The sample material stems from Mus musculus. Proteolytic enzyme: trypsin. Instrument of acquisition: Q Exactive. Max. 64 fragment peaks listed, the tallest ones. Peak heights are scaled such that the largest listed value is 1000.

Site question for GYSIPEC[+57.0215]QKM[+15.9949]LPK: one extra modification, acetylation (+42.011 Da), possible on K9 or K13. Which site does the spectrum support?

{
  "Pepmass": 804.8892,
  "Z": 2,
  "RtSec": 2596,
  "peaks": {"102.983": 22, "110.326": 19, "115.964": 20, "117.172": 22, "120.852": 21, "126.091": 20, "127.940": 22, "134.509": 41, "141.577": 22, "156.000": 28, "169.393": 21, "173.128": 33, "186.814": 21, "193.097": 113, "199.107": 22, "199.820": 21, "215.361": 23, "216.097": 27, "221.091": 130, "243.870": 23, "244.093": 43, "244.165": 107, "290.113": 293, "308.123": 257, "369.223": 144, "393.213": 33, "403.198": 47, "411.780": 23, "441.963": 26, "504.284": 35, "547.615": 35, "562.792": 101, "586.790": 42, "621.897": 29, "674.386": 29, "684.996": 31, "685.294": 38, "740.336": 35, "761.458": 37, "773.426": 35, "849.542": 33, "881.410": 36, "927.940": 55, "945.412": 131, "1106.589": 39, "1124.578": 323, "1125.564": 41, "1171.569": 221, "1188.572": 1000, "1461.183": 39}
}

The observation of y2 at 244.165 and y4 at 504.284 is consistent with K9 and inconsistent with K13. Modified at K9: GYSIPEC[+57.0215]QK[+42.0106]M[+15.9949]LPK.

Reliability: 99%
What each peak is:
- 244.17: y2
- 504.28: y4
- 674.39: y5
- 1188.57: y9
- 221.09: b2
- 308.12: b3
- 393.21: y6-NH3²⁺
- 1124.58: y9-CH4SO
- 290.11: b3-H2O
- 403.20: b4-H2O
- 193.10: a2
- 685.29: internal-PEC[+57.0215]QK[+42.0106]
- 126.09: Imm-K(ac)-NH3